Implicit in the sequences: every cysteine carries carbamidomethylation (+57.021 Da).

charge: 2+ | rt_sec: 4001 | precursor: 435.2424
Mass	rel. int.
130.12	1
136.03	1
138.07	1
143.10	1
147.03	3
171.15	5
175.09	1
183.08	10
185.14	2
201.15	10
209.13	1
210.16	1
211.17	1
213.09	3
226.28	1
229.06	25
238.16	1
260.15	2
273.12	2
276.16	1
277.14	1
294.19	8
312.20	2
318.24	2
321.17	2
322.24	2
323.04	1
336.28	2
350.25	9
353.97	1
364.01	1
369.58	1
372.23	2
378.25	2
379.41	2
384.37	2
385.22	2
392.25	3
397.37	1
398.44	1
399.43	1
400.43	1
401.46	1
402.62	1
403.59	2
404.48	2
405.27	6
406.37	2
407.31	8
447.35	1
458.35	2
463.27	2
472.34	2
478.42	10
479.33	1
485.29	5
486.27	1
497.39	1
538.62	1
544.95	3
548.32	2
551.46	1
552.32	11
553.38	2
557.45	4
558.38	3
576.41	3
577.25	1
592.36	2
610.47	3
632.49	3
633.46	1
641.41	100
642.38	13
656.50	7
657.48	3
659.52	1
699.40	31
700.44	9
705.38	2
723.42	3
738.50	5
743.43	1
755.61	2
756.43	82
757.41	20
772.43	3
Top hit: LGYEIFK [long shot] or IDYAFIK [long shot]
Different peptides fit this precursor.
Measured neutral mass: 868.470 Da
Labelled peaks (top candidate): 147.03 y1, 171.15 b2, 294.19 y2, 350.25 y5²⁺, 407.31 y3, 576.41 b5, 577.25 b5+i, 699.40 y5, 700.44 y5+i, 723.42 b6, 738.50 y6-H2O, 756.43 y6, 757.41 y6+i

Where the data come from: Organisms in this study: Mesomycoplasma hyopneumoniae 232 and Mycoplasma feriruminatoris. Whole-proteome label-free shotgun comparison of a slow-growing mycoplasma (M. hyopneumoniae) and a fast-growing one (M. feriruminatoris) to study proteome features linked to growth rate. Cells of each species were grown in their own medium, lysed with urea or SDS buffer, with two biological replicates per condition and species. Sample conditions: strain: 232; material: cells; medium: Hayflick medium without glucose with 0.5% sodium pyruvate; time: 48 h growth. Proteins were subjected to digestion with trypsin. Run on LTQ Orbitrap Velos, fragmented with CID. MS2 resolution: low (0.5 m/z tolerance).